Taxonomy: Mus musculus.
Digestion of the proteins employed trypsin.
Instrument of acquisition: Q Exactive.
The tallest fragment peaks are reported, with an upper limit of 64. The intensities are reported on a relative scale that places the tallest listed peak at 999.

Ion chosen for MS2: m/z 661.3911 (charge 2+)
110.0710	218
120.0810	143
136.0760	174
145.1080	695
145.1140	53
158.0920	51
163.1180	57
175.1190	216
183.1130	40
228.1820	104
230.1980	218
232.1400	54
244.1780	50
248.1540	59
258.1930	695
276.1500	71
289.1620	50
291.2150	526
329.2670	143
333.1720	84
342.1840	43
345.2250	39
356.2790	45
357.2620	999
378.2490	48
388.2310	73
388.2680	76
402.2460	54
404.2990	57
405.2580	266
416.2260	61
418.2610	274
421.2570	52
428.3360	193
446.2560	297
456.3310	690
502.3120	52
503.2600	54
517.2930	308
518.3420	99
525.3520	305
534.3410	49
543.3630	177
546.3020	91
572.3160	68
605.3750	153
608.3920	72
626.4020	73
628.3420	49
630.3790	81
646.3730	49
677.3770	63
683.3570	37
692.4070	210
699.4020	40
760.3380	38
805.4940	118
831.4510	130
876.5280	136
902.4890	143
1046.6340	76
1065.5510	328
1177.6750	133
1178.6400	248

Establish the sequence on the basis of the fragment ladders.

Precursor neutral mass is 1320.768 Da (m/z 661.3911, charge state 2+).

y-ion ladder, read starting at the C-terminus, from H2O plus a proton (19.018):
y1 291.2150: +272.1972 = K(+144.10)
y2 405.2580: +114.0430 = N
y3 518.3420: +113.0840 = L/I
y4 605.3750: +87.0330 = S
y5 692.4070: +87.0320 = S
y6 805.4940: +113.0870 = L/I
y7 876.5280: +71.0340 = A
y9 1046.6340: +170.1060 = a mass that would fit A + V, or G + L/I
Between the last y ion and the whole peptide (MH+): 275.14 = M with the terminal +144.10

Here is the b series, read from the N-terminus and starting from a proton (1.007):
b1 276.1500: +275.1427 = M with the terminal +144.10
b2 333.1720: +57.0220 = G
b3 446.2560: +113.0840 = L/I
b4 517.2930: +71.0370 = A
b5 630.3790: +113.0860 = L/I

With a calculated mass of 1320.768 Da, (itraq4)-MGLALSSLNK(itraq4) is the matched peptide. Telling L from I takes more than these masses.

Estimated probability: 99%
Peak assignments: whole tag (145.1080), a1 (248.1540), b1 (276.1500), y1 (291.2150), b2 (333.1720), y2-NH3 (388.2310), y2 (405.2580), a3 (418.2610), b3 (446.2560), b4 (517.2930), y3 (518.3420), y4 (605.3750), b5 (630.3790), y5 (692.4070), b6-H2O (699.4020), y6 (805.4940), y7 (876.5280), y9 (1046.6340)